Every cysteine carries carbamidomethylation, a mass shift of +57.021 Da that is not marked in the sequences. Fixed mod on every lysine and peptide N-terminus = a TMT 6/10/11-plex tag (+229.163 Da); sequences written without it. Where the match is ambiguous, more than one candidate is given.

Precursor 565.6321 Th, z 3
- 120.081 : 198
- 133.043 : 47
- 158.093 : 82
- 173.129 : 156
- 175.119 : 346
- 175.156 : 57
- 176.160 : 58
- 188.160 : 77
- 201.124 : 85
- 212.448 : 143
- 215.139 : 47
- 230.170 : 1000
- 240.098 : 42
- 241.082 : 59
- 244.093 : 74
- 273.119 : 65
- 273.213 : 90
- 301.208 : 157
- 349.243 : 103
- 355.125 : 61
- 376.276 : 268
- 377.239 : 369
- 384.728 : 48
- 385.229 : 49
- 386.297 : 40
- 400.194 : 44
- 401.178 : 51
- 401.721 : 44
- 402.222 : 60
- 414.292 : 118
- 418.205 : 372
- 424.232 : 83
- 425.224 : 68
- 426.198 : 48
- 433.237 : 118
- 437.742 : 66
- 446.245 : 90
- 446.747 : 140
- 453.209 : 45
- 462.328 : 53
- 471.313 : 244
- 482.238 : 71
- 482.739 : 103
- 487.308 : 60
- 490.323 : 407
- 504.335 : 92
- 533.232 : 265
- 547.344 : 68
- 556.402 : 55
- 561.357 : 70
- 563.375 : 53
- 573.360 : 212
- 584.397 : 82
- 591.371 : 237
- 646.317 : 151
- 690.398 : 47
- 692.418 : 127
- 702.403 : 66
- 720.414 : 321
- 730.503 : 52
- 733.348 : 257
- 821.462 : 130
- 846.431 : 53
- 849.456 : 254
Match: FLTEELSLDQDR (prob. 99%)
PTMs: only the fixed ones | Explained intensity: 65% | Bonds covered: 10 of 11 | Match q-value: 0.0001 | Residues the ladder does not order: Q10-D11
Interpreted peaks: 120.081 = imm(F), 158.093 = y1-NH3, 173.129 = int. LS-CO, 175.119 = y1, 201.124 = int. LS, 215.139 = int. LT, 230.170 = cleaved tag, 244.093 = int. DQ, 273.119 = y2-NH3, 349.243 = a1, 377.239 = b1, 400.194 = y3-H2O, 401.178 = y3-NH3, 418.205 = y3, 462.328 = a2, 490.323 = b2, 533.232 = y4, 563.375 = a3, 573.360 = b3-H2O, 591.371 = b3, 646.317 = y5, 692.418 = a4, 702.403 = b4-H2O, 720.414 = b4, 733.348 = y6, 821.462 = a5, 846.431 = y7, 849.456 = b5

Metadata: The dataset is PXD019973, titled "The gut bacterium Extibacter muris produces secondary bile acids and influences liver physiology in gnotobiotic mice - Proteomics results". Derived from Mus musculus. Conditions of this sample: material: liver. Enzyme: trypsin. Run on Q Exactive HF.